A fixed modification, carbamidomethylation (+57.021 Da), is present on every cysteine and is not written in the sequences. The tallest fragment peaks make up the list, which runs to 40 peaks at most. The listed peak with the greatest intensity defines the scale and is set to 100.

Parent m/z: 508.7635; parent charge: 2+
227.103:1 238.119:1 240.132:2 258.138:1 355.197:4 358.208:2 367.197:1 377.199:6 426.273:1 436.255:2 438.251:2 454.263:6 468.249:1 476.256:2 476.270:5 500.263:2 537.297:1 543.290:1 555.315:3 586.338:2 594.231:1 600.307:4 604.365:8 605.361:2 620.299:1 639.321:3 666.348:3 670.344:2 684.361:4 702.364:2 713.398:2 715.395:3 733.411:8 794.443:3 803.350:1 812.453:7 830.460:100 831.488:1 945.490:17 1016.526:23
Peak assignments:
377.199 y3 +TEK
476.270 y4 +V
604.365 y5 +K
733.411 y6 +E
830.460 y7 +P
945.490 y8 +D
715.395 y6-18
358.208 y6-18^2
812.453 y7-18
1016.526 p
227.103 internal PE
355.197 internal PEK
454.263 internal PEKV
555.315 internal PEKVT
Peptide candidates:
- ADPEKVTEK (confident)
Calculated monoisotopic mass: 1015.5186 Da; Cleavages seen: 6 of 8; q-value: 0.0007; Taxon: Caulobacter vibrioides; Cleavage: one end was not made by the enzyme; Order not fixed by the main ion series: T7-K9

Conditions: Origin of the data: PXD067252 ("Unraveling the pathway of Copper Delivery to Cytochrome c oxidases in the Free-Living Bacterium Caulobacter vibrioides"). The sample was sourced from Caulobacter vibrioides NA1000. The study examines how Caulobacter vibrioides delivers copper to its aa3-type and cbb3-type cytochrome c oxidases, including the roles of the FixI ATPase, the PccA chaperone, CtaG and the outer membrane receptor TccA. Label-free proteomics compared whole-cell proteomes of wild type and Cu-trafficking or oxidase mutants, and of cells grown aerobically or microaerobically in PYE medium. Sample details: strain: NA1000; material: whole cells. The peptides come from proteins digested with trypsin. Mass spectrometer used: timsTOF Pro.